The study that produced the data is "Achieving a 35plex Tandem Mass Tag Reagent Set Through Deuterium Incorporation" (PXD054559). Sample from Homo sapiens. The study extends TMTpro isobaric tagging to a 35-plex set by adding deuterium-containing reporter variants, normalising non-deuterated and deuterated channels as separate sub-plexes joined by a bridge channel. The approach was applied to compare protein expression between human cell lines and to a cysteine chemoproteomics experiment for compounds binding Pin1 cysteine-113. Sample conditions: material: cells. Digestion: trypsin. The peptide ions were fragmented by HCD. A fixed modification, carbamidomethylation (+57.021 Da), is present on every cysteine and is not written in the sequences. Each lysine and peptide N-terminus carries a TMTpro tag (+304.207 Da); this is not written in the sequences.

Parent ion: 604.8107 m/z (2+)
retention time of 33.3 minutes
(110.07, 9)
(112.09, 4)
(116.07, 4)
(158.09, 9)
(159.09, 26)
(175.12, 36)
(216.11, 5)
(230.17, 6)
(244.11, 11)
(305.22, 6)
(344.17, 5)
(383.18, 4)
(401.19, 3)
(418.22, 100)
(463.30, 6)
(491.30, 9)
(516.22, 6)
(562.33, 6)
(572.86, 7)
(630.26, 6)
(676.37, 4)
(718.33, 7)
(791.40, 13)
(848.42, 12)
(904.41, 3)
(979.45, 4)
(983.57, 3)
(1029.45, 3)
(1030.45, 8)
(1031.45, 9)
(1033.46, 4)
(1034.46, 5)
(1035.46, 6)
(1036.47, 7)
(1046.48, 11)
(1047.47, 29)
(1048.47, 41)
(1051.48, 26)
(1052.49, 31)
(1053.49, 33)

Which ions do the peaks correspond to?
112.09 [imm R-NH3] | 158.09 [y1-NH3] | 159.09 [imm W] | 175.12 [y1] | 216.11 [GW-CO internal] | 244.11 [GW internal] | 305.22 [tag ion] | 344.17 [y2-NH3] | 401.19 [y3-NH3] | 418.22 [y3] | 463.30 [a1] | 491.30 [b1] | 516.22 [y4-NH3] | 562.33 [b2] | 630.26 [y5-NH3] | 676.37 [b3] | 718.33 [y6] | 791.40 [b4] | 848.42 [b5]

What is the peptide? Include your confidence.
WANDGWR (confidence 99%)